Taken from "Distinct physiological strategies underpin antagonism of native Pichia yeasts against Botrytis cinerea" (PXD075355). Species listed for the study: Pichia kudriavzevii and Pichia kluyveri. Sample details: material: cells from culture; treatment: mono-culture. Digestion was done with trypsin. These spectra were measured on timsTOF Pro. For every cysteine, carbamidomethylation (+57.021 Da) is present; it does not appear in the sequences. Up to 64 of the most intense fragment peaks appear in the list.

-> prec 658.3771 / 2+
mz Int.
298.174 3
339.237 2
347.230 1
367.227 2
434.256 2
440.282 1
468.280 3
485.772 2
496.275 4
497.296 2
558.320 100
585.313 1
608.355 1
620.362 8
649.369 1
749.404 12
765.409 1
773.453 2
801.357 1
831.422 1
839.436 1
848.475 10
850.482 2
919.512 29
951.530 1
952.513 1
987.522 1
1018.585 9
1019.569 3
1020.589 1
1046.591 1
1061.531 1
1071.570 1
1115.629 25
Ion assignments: 558.320 [y11²⁺], 919.512 [y9], 1115.629 [y11], 749.404 [y7], 848.475 [y8], 1018.585 [y10], 620.362 [y6], 496.275 [int(PVAVE)], 468.280 [b5], 298.174 [b3], 434.256 [y4], 649.369 [parent-H2O²⁺], 347.230 [y3], 765.409 [b8-H2O]
Top candidate: TVPVAVESVSSLK
How sure: confident, 99%
Chemical formula: C58H102N14O20
Calculated monoisotopic mass: 1314.7395 Da
Share of listed intensity explained: 87%
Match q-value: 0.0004
Protein match: Cytochrome b-c1 complex subunit 2, mitochondrial (DAPK24_054610, A0AAV5RCG9)
Protein's organism: Pichia kluyveri
Neutral mass: 1314.740 Da
Order not shown by the fragments: T1-V2, S8-V9, S11-K13